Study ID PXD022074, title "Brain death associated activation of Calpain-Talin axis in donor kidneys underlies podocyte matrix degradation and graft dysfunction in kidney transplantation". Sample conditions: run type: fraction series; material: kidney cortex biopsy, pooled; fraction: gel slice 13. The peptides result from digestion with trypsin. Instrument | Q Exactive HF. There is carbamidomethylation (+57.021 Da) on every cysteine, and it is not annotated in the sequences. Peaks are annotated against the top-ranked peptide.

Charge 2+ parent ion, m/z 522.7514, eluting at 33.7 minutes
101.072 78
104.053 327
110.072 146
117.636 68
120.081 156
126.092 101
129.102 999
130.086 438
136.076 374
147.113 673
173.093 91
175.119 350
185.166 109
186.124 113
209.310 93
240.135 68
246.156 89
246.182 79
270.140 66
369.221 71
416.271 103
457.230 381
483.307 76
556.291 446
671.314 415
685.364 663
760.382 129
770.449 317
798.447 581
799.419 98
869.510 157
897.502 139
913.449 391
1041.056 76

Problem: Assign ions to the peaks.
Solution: y1+ +R 175.119, y4+ +FSF 556.291, y5+ +D 671.314, y6+ +K 799.419, y8+ +GG 913.449, y8++ 457.230, y4-NH3++ 270.140, M immonium 104.053, F immonium 120.081

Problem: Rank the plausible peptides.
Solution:
1) MGGKDFSFR (99%)